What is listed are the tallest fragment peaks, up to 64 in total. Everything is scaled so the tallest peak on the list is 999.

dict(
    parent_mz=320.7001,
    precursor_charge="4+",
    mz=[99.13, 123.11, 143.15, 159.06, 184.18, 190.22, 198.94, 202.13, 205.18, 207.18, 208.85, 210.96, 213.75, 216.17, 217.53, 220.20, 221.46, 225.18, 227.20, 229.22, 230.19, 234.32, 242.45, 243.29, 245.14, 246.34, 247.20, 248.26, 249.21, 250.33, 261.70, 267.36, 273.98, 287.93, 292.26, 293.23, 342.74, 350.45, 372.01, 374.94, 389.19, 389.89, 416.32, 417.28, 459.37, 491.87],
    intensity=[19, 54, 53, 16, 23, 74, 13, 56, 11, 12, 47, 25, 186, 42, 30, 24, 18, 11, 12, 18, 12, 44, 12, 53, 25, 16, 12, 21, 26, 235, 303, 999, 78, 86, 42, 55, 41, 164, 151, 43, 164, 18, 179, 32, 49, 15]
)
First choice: no reliable match

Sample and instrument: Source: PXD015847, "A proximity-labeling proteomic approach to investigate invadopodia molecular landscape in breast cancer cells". The sample was prepared from Homo sapiens. Sample details: strain: MDA-MB-231; material: cells; extract: avidin pulldown of biotinylated proteins. Peptides were produced with trypsin as the protease. The instrument used was LTQ Orbitrap Velos. Fragment tolerance: 0.5 m/z.